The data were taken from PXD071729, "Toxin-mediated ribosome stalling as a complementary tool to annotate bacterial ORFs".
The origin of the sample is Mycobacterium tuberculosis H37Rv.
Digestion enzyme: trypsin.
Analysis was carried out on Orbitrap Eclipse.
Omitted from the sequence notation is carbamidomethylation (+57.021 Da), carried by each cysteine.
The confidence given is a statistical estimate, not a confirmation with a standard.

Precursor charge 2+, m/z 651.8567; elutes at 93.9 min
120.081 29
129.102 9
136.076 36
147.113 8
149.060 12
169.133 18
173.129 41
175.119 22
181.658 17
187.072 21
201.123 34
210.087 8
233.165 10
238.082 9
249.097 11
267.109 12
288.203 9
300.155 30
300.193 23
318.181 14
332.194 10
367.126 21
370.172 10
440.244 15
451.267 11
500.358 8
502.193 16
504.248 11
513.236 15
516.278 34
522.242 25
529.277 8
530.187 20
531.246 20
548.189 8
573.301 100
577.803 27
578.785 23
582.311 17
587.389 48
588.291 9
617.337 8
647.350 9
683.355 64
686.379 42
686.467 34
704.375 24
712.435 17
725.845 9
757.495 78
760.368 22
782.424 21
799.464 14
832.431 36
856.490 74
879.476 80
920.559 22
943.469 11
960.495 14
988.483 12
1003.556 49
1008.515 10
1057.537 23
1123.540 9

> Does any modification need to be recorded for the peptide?
No modification to report.

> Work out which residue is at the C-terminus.
Lysine (K)

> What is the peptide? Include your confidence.
* GEIFGLLGPSGAGK, 0.99

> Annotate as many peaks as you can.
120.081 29 F immonium
129.102 9 y1-H2O
136.076 36 none
147.113 8 y1
149.060 12 none
169.133 18 none
173.129 41 none
175.119 22 none
181.658 17 none
187.072 21 b2
201.123 34 none
210.087 8 none
233.165 10 none
238.082 9 none
249.097 11 none
267.109 12 none
288.203 9 none
300.155 30 b3
300.193 23 none
318.181 14 int IFG
332.194 10 y4
367.126 21 none
370.172 10 int PSGAG
440.244 15 none
451.267 11 none
500.358 8 none
502.193 16 none
504.248 11 b5
513.236 15 none
516.278 34 y6
522.242 25 none
529.277 8 none
530.187 20 none
531.246 20 none
548.189 8 none
573.301 100 y7
577.803 27 none
578.785 23 none
582.311 17 none
587.389 48 none
588.291 9 none
617.337 8 b6
647.350 9 none
683.355 64 none
686.379 42 y8
686.467 34 none
704.375 24 none
712.435 17 none
725.845 9 none
757.495 78 none
760.368 22 none
782.424 21 none
799.464 14 y9
832.431 36 none
856.490 74 y10
879.476 80 none
920.559 22 none
943.469 11 none
960.495 14 none
988.483 12 none
1003.556 49 y11
1008.515 10 none
1057.537 23 none
1123.540 9 none
Probable co-eluting peptide: SLVVSSEEDEPVTMYLR/3 at m/z 651.99, with y1 175.12, b2 201.12, y2 288.20, b3 300.19, y3 451.27, y4 582.31, y5 683.36, y6 782.42, y7 879.48, y8 1008.52, y9 1123.54